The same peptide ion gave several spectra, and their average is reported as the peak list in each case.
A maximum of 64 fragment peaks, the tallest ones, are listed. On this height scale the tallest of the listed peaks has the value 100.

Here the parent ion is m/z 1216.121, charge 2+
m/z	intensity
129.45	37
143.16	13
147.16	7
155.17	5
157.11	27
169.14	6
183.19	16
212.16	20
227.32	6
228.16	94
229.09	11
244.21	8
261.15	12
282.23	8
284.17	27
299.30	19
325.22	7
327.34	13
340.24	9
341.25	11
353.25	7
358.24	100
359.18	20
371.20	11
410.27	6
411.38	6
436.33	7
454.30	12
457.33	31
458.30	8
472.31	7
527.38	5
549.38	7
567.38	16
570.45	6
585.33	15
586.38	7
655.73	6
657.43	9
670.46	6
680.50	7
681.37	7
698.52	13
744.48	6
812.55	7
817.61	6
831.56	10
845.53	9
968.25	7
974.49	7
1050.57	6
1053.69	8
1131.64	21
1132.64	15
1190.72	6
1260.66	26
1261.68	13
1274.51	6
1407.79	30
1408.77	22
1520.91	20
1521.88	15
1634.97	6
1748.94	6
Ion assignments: 147.16 y1, 157.11 b2, 228.16 b3, 244.21 y2-NH3, 261.15 y2, 299.30 a4, 327.34 b4, 340.24 y3-H2O, 341.25 y3-NH3, 358.24 y3, 359.18 y3 isotope, 457.33 y4, 458.30 y4 isotope, 570.45 y5, 657.43 y6, 744.48 y7, 817.61 y15++, 831.56 y8, 1131.64 y11, 1132.64 y11 isotope, 1260.66 y12, 1261.68 y12 isotope, 1407.79 y13, 1408.77 y13 isotope, 1520.91 y14, 1521.88 y14 isotope
Candidate sequences: {"GVAVPADSTLLFEGNESSSIVPNK": "99%"}
Modified residues: none
Bond coverage: 16 of 23

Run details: Origin (species): Zea mays. Dissociation method: HCD. Fragments were measured at unit resolution, so match them within 0.5 m/z.